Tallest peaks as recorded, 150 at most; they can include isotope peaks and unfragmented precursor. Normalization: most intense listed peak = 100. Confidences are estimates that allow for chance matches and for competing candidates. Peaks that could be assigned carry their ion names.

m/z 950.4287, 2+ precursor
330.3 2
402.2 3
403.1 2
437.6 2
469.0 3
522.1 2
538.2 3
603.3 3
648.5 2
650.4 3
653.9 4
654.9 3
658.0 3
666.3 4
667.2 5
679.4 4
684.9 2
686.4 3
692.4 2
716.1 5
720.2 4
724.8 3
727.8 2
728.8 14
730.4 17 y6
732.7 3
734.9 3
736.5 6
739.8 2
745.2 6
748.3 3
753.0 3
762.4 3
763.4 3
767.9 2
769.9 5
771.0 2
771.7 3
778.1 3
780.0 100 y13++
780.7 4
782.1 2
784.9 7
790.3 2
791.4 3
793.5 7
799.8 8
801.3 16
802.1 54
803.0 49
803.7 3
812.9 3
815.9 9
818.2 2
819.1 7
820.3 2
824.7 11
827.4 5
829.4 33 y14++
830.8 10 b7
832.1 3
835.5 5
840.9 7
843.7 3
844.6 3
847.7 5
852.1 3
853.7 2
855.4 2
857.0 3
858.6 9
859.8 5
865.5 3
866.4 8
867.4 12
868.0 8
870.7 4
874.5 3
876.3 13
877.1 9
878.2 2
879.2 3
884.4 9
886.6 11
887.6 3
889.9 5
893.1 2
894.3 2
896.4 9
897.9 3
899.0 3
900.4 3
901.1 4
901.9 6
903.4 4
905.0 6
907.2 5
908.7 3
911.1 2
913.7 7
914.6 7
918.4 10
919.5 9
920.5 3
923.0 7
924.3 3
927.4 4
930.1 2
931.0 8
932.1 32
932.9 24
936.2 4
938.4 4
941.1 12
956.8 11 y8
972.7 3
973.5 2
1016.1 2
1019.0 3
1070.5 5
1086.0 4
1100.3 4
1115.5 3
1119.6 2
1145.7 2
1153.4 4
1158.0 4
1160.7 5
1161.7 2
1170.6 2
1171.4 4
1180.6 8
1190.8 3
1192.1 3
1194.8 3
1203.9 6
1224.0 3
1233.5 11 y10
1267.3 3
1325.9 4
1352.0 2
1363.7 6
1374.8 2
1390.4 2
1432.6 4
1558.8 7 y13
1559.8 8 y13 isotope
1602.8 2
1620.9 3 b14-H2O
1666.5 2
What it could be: {"LEVPVEM[Dioxidation]NPEGYM[Oxidation]TSR": 0.90}
Modifications: dioxidation on M7 and oxidation on M13
Mass error: +2.0 ppm
Share of listed intensity explained: 21%
Backbone bonds with an ion: 6 of 15
Source protein: Basal cell adhesion molecule (BCAM, P50895)
Protein positions: 192-207
Species: Homo sapiens
Residues whose order the peaks leave open: L1-E2, P4-E6, P9-E10, G11-R16

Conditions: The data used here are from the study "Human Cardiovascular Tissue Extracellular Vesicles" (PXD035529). The sample: organism: Homo sapiens; material: carotid artery tissue extracellular vesicles. Proteins were cut into peptides with trypsin. Fragmentation by CID; spectra measured on Orbitrap Fusion Lumos. Fragment tolerance: 0.5 m/z.